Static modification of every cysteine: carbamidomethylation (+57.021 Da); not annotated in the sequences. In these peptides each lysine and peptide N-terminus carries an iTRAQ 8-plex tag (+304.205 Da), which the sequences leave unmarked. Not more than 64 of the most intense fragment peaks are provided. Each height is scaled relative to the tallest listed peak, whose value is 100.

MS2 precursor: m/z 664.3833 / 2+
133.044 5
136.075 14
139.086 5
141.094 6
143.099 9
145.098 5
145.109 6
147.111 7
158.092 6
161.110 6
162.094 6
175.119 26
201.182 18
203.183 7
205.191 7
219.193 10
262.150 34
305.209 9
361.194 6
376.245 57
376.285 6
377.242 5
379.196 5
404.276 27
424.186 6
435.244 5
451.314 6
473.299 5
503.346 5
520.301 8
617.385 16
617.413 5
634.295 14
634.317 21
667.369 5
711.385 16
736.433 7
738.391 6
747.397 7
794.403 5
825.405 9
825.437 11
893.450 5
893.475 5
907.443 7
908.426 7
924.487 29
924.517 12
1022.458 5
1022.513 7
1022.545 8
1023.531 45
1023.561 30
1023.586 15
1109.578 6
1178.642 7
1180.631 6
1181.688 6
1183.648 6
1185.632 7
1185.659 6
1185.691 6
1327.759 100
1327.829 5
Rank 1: VVNPYYLR
Est. probability: 95%
Monoisotopic mass: 1326.7603 Da
Matched intensity: 42%
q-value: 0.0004
Source protein: 5'-AMP-activated protein kinase catalytic subunit alpha-1 (PRKAA1, A0ABI7Z430)
Taxon: Felis catus
Neutral mass: 1326.752 Da
Order not fixed by the main ion series: P4-L7
Ions assigned:
175.119 y1 +R
711.385 y5
825.437 y6 +N
924.487 y7 +V
404.276 b1 +V
503.346 b2 +V
617.385 b3 +N
158.092 y1-NH3
1022.545 b6-H2O
1023.531 b6-NH3
376.285 a1
1327.759 parent
424.186 int. PYY
136.075 imm. Y
305.209 tag ion

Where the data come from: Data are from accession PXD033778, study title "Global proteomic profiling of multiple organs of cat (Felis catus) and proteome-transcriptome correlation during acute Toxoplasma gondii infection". The sample was prepared from Felis catus. Sample conditions: time: 7 days post-infection. Proteins were subjected to digestion with trypsin. Measurements were performed with TripleTOF 5600 as the instrument.